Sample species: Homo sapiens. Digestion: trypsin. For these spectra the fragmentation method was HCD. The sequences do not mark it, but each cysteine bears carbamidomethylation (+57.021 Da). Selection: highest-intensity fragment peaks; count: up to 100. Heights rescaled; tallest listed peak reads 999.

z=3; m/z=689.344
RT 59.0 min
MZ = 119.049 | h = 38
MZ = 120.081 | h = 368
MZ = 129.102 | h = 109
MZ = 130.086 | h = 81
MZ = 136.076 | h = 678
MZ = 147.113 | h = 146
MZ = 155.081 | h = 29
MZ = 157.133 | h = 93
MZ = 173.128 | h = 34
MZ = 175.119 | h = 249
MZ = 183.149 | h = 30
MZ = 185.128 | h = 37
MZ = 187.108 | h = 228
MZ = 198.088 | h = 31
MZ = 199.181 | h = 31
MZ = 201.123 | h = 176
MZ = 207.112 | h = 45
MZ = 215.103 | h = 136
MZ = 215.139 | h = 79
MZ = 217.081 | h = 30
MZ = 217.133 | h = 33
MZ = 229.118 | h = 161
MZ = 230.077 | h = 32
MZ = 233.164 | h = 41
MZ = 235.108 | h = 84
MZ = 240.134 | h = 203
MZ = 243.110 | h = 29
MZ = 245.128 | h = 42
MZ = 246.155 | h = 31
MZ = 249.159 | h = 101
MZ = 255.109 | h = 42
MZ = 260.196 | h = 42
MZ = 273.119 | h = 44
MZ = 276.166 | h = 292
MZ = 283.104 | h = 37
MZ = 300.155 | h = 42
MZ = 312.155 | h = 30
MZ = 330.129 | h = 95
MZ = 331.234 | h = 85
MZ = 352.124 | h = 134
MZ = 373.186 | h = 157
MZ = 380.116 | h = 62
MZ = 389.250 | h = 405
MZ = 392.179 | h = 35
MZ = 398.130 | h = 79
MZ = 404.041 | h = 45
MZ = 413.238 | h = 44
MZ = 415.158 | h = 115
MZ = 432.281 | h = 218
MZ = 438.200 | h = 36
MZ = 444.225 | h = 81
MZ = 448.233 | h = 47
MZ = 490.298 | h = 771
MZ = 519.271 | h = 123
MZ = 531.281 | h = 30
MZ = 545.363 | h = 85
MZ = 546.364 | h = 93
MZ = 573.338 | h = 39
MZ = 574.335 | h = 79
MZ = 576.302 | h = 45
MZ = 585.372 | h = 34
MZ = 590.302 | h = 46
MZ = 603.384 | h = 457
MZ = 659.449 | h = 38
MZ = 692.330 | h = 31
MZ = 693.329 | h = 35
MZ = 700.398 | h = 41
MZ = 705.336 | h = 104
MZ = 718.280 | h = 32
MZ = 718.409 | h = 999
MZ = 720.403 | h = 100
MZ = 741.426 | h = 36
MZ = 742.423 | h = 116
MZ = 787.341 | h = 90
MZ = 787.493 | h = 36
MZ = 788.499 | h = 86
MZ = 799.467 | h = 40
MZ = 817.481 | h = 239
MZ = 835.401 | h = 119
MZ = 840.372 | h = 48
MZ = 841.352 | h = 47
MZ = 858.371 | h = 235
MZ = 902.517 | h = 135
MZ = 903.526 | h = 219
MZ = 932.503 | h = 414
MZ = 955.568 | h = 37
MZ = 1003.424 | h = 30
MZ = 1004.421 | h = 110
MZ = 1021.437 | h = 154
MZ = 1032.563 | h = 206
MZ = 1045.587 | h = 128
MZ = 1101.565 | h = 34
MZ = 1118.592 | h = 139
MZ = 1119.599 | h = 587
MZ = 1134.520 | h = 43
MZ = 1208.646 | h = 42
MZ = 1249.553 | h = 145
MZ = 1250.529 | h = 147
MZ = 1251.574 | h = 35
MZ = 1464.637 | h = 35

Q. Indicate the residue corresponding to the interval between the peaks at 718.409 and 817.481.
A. gap=99.072; residue=valine (V); residue mass=99.068

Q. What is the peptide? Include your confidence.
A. GDGANPFQAYLDVDLTLTR (prob. 0.99)

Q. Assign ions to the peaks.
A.
120.08  imm(F)
136.08  imm(Y)
175.12  y1
187.11  internal DV-CO
201.12  internal LD-CO
207.11  internal AY-CO
215.10  internal DV
215.14  internal LT
217.13  internal PF-CO
229.12  internal LD
230.08  b3
235.11  internal AY
243.11  internal GAN
245.13  internal PF
276.17  y2
283.10  b4-H2O
330.13  internal DVD
373.19  internal PFQ
389.25  y3
392.18  internal YLD
398.13  b5-NH3
415.16  b5
444.23  internal PFQA
490.30  y4
585.37  y5-H2O
603.38  y5
700.40  y6-H2O
718.41  y6
787.34  b8
799.47  y7-H2O
817.48  y7
841.35  b9-NH3
858.37  b9
932.50  y8
1003.42  b10-H2O
1021.44  b10
1045.59  y9
1134.52  b11
1208.65  y10
1249.55  b12